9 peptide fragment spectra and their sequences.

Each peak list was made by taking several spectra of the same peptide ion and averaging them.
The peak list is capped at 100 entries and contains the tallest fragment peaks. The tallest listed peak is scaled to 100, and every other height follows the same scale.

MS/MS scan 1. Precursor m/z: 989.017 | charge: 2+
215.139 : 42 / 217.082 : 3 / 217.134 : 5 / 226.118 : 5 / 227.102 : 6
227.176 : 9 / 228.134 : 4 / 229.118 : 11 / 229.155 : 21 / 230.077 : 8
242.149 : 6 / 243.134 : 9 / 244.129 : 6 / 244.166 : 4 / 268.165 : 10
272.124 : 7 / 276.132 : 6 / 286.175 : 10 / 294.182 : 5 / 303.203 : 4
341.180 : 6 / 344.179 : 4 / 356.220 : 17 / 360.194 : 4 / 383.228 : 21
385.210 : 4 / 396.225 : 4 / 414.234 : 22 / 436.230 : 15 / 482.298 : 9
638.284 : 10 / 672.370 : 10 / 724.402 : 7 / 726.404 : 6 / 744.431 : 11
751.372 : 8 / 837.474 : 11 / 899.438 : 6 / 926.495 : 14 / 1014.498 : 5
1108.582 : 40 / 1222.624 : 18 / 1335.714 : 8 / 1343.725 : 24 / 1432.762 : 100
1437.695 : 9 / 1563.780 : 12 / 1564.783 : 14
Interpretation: TLAQMPINPLFISDFNR [99%]
Bonds covered: 10 of 16
Organism: Escherichia coli
Residues whose order the peaks leave open: T1-L2, P9-F11, S13-D14, F15-R17
Annotated peaks: y12 = 1432.762 | b2 = 215.139 | y9 = 1108.582 | b4 = 414.234 | y10 = 1222.624 | y3 = 436.230 | y13 M+1 = 1564.783 | y13 = 1563.780 | y5 = 638.284 | b3 = 286.175 | b3-H2O = 268.165 | y6 = 751.372 | y11 = 1335.714 | internal IN = 228.134 | b4-H2O = 396.225

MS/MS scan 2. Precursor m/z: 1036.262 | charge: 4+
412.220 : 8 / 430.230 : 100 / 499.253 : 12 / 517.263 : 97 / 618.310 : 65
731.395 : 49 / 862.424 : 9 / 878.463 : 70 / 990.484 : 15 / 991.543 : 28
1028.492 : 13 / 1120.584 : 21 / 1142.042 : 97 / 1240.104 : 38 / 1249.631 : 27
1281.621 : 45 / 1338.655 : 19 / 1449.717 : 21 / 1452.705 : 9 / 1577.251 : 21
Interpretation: TFMETPLAHPQRGEAELASTDPVTIEAEELFITSPEGK [90%]
Bonds covered: 14 of 37
Organism: Escherichia coli
Residues whose order the peaks leave open: T1-H9, P10-G13, E14-A18, S19-D21, P22-V23, T24-I25, E26-A27, P35-K38
Annotated peaks: y4 = 430.230 | y5 = 517.263 | b21(2+) = 1142.042 | y8 = 878.463 | y6 = 618.310 | y7 = 731.395 | b24-H2O(2+) = 1281.621 | b23(2+) = 1240.104 | y9 = 991.543 | y11 = 1249.631 | y10 = 1120.584 | y13 = 1449.717 | y25(2+) = 1338.655 | b18(2+) = 990.484 | b9 = 1028.492 | y5-H2O = 499.253 | y4-H2O = 412.220

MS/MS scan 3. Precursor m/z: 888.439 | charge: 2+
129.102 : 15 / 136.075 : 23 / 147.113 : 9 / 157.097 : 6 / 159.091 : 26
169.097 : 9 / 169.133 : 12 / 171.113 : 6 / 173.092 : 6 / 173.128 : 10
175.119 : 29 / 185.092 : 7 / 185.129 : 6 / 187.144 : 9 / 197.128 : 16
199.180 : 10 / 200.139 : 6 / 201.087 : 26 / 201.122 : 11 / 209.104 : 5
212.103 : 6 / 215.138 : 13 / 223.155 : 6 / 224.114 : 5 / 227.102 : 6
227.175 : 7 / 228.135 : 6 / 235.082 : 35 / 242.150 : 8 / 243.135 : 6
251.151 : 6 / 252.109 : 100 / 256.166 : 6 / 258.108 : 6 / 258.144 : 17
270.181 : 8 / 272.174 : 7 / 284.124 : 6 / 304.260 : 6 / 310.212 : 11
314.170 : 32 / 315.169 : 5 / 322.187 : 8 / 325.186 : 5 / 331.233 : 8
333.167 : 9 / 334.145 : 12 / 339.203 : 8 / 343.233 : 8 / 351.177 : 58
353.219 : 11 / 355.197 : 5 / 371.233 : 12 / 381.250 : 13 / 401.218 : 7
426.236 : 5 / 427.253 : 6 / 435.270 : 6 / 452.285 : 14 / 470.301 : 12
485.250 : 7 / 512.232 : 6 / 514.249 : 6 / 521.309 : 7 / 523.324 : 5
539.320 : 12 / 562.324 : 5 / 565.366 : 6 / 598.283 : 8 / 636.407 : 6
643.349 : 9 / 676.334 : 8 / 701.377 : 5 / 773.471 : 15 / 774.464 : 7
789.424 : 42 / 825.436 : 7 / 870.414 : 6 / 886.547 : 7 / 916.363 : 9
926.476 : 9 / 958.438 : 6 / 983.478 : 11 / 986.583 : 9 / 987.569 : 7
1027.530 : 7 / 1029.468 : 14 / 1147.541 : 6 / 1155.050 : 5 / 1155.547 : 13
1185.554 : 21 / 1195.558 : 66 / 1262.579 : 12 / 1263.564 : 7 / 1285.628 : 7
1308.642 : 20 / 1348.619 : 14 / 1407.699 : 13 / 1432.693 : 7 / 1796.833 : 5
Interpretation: TLWIN[Deamidated]GDWITGQGASR [90%]
Bonds covered: 7 of 15
Organism: Escherichia coli
Residues whose order the peaks leave open: T1-L2, G6-W8, T10-S15
Annotated peaks: y8 = 789.424 | y1 = 175.119 | imm. W = 159.091 | b2-H2O = 197.128 | b2 = 215.138 | y12 = 1262.579 | a2 = 187.144 | y7 = 676.334 | b3 = 401.218 | y12 M+1 = 1263.564 | y11 = 1147.541 | y3-H2O = 315.169

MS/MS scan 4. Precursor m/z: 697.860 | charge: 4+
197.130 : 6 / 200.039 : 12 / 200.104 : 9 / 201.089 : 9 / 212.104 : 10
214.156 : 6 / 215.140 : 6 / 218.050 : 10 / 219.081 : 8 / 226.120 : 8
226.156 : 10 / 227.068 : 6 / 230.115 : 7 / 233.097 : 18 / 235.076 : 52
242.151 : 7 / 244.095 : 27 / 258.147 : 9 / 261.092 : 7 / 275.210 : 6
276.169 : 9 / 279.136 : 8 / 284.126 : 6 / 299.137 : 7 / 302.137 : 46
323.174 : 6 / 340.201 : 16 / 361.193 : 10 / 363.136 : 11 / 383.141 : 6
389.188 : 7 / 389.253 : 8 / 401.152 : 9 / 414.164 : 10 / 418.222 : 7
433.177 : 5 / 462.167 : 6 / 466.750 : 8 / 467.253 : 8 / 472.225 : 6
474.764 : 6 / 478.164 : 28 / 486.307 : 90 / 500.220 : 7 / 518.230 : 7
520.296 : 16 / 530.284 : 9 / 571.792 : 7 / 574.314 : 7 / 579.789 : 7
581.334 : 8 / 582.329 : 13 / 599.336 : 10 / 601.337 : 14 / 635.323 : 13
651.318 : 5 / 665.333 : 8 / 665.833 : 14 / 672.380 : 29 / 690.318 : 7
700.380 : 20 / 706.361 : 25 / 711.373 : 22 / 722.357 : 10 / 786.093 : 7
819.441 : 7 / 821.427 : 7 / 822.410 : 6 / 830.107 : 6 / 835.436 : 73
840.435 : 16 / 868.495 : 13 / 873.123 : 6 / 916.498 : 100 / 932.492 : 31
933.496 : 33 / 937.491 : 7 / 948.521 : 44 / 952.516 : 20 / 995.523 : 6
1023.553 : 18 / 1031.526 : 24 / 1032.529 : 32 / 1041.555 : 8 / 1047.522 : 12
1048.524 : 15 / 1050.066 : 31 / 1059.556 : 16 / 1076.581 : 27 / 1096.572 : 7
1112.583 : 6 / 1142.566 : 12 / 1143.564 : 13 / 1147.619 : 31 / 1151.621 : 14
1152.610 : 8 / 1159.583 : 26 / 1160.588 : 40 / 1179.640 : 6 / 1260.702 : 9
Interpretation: TAEMTGVPKDQLEQLAQLYADPNKK [99%]
Bonds covered: 13 of 24
Organism: Escherichia coli
Residues whose order the peaks leave open: T1-E3, T5-V7, P8-K9, D10-Q14, Y19-A20
Annotated peaks: y4 = 486.307 | y7 = 835.436 | b3 = 302.137 | y8 = 948.521 | y18(2+) = 1050.066 | y10 = 1147.619 | y9 = 1076.581 | internal PKDQLE = 711.373 | y18(3+) = 700.380 | internal PNK = 340.201 | y9-NH3 = 1059.556 | y5 = 601.337 | b21-NH3(2+) = 1143.564 | internal PKDQL = 582.329 | internal TGV = 258.147 | y11 = 1260.702 | y9-NH3(2+) = 530.284 | y3 = 389.253 | y18-NH3(2+) = 1041.555 | y21(3+) = 786.093 | b7 = 690.318 | internal MTGV = 389.188 | y10(2+) = 574.314 | y7(2+) = 418.222 | y16(2+) = 937.491 | y8(2+) = 474.764 | b3-H2O = 284.126 | y2 = 275.210 | b4 = 433.177

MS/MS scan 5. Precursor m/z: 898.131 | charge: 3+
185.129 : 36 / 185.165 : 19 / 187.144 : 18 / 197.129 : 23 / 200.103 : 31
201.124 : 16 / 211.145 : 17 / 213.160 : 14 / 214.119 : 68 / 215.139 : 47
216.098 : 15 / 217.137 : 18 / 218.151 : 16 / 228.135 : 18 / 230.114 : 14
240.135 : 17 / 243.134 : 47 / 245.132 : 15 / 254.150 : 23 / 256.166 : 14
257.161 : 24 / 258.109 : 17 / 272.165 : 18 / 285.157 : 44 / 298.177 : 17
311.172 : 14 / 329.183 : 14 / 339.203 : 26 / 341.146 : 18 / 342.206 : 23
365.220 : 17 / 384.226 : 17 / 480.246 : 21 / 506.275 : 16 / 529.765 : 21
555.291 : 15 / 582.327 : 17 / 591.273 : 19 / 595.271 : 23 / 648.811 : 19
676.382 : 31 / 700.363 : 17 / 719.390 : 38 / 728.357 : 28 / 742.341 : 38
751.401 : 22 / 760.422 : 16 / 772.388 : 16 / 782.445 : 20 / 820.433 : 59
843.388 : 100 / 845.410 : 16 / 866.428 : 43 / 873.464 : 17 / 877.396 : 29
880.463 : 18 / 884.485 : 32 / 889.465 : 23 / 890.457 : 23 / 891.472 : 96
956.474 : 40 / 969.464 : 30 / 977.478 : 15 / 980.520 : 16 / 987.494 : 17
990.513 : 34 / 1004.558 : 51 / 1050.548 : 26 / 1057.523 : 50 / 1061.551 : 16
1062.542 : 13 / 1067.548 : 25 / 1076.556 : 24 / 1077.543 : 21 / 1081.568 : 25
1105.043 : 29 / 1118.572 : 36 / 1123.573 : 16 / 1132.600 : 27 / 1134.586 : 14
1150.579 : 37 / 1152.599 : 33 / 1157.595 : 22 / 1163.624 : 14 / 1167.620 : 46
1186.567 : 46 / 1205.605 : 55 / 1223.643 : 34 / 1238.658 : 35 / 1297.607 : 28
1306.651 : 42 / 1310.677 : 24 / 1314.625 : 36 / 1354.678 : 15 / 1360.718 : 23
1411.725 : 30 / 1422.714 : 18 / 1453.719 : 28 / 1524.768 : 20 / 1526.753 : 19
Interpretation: TGVETRNTQAVLDGSLDQFIEASLK [90%]
Bonds covered: 6 of 24
Organism: Escherichia coli
Residues whose order the peaks leave open: T1-Q9, D13-S15, D17-K25
Annotated peaks: b9-H2O = 969.464 | y9 = 1050.548 | b11 = 1157.595 | b10(2+) = 529.765 | y13 = 1422.714 | y10(2+) = 582.327 | b3-H2O = 240.135 | b9 = 987.494 | y4-NH3(2+) = 201.124 | y10 = 1163.624

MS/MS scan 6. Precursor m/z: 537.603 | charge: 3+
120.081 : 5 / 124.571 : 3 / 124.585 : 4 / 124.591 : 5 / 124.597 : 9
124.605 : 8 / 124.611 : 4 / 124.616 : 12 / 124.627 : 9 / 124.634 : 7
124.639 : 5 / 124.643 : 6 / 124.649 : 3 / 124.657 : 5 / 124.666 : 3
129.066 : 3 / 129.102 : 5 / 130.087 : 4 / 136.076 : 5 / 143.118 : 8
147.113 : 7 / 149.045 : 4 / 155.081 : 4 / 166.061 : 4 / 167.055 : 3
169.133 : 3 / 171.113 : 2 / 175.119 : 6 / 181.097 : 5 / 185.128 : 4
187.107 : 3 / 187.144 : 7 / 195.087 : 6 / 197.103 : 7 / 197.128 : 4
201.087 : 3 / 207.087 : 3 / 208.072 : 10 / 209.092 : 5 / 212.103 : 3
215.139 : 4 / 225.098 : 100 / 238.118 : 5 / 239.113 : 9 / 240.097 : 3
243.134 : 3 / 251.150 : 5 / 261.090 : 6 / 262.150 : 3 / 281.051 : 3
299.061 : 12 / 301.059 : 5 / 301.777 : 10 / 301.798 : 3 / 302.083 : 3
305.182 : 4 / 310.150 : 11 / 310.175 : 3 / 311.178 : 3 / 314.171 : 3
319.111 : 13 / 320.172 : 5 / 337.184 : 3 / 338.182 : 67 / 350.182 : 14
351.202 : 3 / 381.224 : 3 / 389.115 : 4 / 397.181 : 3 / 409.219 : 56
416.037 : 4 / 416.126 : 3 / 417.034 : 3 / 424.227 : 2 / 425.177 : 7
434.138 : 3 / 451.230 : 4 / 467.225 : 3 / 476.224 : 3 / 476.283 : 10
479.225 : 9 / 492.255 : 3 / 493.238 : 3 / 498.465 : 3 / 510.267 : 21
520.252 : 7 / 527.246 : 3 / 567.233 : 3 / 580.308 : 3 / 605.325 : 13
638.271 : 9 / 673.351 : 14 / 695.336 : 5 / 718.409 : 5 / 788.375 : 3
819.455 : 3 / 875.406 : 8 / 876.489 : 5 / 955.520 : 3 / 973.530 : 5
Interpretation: THAPC[Carbamidomethyl]APGTLETLSR [90%]
Bonds covered: 10 of 14
Organism: Escherichia coli
Residues whose order the peaks leave open: T1-H2, P4-C5, P7-G8, T12-L13
Annotated peaks: y5 = 605.325 | b3 = 310.150 | y4 = 476.283 | b6 = 638.271 | b2 = 239.113 | y1 = 175.119 | y6 = 718.409 | y9 = 973.530 | y9-H2O = 955.520 | b5 = 567.233 | y7 = 819.455 | y2 = 262.150

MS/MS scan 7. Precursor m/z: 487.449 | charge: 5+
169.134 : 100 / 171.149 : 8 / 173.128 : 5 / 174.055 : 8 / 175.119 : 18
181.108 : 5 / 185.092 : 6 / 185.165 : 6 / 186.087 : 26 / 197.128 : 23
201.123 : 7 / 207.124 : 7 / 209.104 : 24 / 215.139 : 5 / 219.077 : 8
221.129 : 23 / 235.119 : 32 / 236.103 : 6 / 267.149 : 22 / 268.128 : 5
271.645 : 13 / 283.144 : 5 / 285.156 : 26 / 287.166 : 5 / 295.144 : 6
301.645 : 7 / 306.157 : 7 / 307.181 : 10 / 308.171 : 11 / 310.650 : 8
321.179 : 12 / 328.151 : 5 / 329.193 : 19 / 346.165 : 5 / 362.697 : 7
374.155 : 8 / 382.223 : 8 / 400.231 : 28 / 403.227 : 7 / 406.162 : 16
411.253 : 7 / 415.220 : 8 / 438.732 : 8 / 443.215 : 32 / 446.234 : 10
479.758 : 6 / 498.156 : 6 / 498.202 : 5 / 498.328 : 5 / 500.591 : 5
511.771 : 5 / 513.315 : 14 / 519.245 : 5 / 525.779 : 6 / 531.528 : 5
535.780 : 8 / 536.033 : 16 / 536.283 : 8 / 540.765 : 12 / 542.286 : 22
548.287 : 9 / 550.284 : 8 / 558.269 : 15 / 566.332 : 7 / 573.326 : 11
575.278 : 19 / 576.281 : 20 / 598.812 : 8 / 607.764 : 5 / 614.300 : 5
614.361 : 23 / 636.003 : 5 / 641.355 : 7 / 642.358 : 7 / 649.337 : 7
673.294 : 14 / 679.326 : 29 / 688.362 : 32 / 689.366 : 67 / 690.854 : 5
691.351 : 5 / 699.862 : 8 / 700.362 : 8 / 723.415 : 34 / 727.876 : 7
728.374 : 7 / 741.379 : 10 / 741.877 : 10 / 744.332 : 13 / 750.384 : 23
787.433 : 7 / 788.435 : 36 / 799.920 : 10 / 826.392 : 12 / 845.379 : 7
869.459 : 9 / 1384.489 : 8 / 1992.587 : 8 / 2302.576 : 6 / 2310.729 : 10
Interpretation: TAIYTVLLESDNVNDPIGDEVR [90%]
Bonds covered: 6 of 21
Residues whose order the peaks leave open: T1-T5, V6-D11, N12-P16, G18-D19, E20-V21
Annotated peaks: y6 = 688.362 | y5 = 575.278 | y1 = 175.119 | b5 = 550.284 | y3 = 403.227 | y11(2+) = 614.300

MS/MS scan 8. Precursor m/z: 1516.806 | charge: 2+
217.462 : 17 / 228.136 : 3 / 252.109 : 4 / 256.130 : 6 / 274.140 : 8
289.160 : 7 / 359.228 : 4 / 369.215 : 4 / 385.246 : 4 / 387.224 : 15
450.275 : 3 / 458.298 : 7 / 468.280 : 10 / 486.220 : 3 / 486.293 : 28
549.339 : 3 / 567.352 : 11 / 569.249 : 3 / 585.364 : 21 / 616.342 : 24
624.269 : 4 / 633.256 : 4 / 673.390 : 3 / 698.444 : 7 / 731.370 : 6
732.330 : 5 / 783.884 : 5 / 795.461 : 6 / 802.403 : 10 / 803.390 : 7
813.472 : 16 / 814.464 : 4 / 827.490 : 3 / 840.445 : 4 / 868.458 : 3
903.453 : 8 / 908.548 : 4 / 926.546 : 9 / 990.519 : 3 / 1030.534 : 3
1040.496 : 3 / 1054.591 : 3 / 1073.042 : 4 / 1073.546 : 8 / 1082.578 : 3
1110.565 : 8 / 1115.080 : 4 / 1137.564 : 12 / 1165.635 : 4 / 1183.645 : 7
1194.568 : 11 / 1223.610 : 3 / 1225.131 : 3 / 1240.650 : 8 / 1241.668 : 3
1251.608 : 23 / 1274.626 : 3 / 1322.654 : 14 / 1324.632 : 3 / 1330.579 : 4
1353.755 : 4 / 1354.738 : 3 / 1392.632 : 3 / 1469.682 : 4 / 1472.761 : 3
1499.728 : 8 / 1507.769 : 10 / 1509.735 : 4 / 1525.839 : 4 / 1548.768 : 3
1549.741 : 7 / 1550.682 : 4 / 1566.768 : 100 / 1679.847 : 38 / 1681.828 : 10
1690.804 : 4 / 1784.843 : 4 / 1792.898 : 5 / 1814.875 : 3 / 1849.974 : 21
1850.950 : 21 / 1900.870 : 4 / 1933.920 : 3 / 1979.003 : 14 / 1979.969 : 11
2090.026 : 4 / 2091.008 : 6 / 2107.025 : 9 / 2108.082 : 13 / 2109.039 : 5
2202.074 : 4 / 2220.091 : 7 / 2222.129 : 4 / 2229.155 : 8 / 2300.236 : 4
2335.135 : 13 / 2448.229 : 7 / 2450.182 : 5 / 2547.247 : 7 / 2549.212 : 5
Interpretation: TTALVVIDLQEGILPFAGGPHTADEVVNR [99%]
Bonds covered: 23 of 28
Organism: Escherichia coli
Residues whose order the peaks leave open: T1-A3, E25-V27, N28-R29
Annotated peaks: y15 = 1566.768 | y16 = 1679.847 | b5 = 486.293 | y5 = 616.342 | y12 = 1251.608 | y18 = 1849.974 | y18 M+1 = 1850.950 | b6 = 585.364 | b8 = 813.472 | b4 = 387.224 | y19 = 1979.003 | y13 = 1322.654 | y22 = 2335.135 | y10 = 1137.564 | y11 = 1194.568 | b6-H2O = 567.352 | b5-H2O = 468.280 | precursor-H2O(2+) = 1507.769 | y7 = 802.403 | y20 = 2107.025 | b9 = 926.546 | y8 = 903.453 | b3 = 274.140 | b12 = 1240.650 | y21(2+) = 1110.565 | b11 = 1183.645 | y2 = 289.160 | b7 = 698.444 | y15-NH3 = 1549.741 | y21 = 2220.091 | y24 = 2547.247 | y23 = 2448.229 | a5 = 458.298 | y20-NH3 M+1 = 2091.008 | b3-H2O = 256.130 | b8-H2O = 795.461 | y6 = 731.370 | y15(2+) = 783.884 | y17 = 1792.898 | y20-NH3 = 2090.026 | a4 = 359.228 | b4-H2O = 369.215 | b13 = 1353.755 | b9-H2O = 908.548 | internal TALV = 385.246 | y16(2+) = 840.445 | b8 M+1 = 814.464 | y21-H2O = 2202.074 | b11-H2O = 1165.635 | y14 = 1469.682 | b10 = 1054.591 | y15-H2O = 1548.768 | y9 = 1040.496 | b13 M+1 = 1354.738 | b12-NH3 = 1223.610 | internal DLQE = 486.220 | b12 M+1 = 1241.668

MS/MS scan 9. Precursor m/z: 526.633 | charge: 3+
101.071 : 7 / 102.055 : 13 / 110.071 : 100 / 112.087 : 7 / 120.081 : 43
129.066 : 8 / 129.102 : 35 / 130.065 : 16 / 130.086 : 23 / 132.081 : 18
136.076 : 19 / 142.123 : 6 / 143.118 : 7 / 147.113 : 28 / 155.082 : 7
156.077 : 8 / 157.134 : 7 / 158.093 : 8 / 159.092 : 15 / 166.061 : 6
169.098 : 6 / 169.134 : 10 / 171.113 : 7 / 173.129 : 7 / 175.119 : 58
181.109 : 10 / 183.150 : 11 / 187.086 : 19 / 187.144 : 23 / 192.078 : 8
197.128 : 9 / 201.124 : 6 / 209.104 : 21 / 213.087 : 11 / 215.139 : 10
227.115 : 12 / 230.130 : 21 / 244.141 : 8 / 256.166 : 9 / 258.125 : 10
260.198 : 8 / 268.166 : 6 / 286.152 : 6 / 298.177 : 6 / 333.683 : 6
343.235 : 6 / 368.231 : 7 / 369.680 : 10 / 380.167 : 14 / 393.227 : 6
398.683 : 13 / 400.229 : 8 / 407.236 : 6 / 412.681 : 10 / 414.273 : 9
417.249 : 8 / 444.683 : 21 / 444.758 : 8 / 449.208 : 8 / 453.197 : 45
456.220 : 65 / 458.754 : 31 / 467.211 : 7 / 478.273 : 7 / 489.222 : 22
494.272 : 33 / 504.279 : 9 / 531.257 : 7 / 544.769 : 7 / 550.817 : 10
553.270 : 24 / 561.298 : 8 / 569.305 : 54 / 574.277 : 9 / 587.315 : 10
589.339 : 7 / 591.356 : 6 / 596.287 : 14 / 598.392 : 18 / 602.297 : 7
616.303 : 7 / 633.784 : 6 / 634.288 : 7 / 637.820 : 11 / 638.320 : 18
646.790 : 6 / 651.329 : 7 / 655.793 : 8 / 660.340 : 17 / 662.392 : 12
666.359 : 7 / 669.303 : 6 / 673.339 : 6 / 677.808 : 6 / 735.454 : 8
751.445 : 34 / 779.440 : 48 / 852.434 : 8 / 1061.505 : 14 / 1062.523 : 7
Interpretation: SRPDIPLHALAM[Oxidation]LK [99%]
Bonds covered: 11 of 13
Organism: Escherichia coli
Residues whose order the peaks leave open: S1-R2, P3-D4
Annotated peaks: imm. H = 110.071 | b4 = 456.220 | b5 = 569.305 | b7 = 779.440 | y1-H2O = 129.102 | a7 = 751.445 | b9(2+) = 494.272 | b8(2+) = 458.754 | y1 = 147.113 | y1-NH3 = 130.086 | y6-CH4SO = 598.392 | b2-NH3 = 227.115 | y6 = 662.392 | b10(2+) = 550.817 | y4-CH4SO = 414.273 | internal ALA = 256.166 | y7(2+) = 400.229 | y7-CH4SO = 735.454 | y2 = 260.198 | b2 = 244.141 | y7-CH4SO(2+) = 368.231 | imm. R-NH3 = 112.087 | y4 = 478.273 | b6 = 666.359 | y5 = 591.356 | internal HALA = 393.227 | y3 = 407.236 | b6(2+) = 333.683 | y3-CH4SO = 343.235

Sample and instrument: The biological source of the sample is Escherichia coli. Fragmentation was carried out by HCD.